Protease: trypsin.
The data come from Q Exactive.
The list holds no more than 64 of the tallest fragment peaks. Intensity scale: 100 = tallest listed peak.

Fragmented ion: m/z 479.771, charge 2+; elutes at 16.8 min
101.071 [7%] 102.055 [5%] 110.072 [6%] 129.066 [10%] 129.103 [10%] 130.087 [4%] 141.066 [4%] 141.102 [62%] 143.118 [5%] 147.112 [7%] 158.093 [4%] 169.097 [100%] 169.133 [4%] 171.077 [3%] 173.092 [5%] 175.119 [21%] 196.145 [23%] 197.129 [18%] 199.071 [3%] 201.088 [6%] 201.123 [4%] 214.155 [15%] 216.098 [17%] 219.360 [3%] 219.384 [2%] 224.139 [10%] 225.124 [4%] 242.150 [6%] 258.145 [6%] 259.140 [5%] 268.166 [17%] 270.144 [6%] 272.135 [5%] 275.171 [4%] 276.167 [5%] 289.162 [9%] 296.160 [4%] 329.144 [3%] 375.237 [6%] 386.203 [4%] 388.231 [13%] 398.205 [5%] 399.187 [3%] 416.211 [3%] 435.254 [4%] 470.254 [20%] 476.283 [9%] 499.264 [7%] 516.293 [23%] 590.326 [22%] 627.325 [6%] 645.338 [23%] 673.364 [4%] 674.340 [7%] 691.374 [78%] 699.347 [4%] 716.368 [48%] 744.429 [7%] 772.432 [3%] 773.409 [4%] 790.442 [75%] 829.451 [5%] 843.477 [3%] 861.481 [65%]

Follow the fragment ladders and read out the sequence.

Neutral precursor mass: 957.527 Da, from m/z 479.771 at charge 2+.

y fragments, read from the C-terminus, starting with one water and one proton (19.018):
y1 175.119: +156.101 = R
y2 276.167: +101.048 = T
y3 375.237: +99.070 = V
y4 476.283: +101.046 = T
y5 590.326: +114.043 = N
y6 691.374: +101.048 = T
y7 790.442: +99.068 = V
y8 861.481: +71.039 = A
From the last y ion to the intact peptide (MH+): 97.05 = P

The b ions, taken from the N-terminus, build up from a proton (1.007):
b2 169.097: +168.090 = possibly A + P (order not shown)
b3 268.166: +99.069 = V

Sequence matched: PAVTNTVTR (theoretical mass 957.524 Da).

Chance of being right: 0.99
Explained peaks:
a2: 141.102
y1-NH3: 158.093
b2: 169.097
y1: 175.119
internal VT: 201.123
internal TN: 216.098
y2-NH3: 259.140
b3: 268.166
y2: 276.167
y3: 375.237
internal AVTN: 386.203
internal VTNT: 416.211
y4: 476.283
y5: 590.326
y6-H2O: 673.364
y6: 691.374
y7-H2O: 772.432
y7-NH3: 773.409
y7: 790.442
y8-H2O: 843.477
y8: 861.481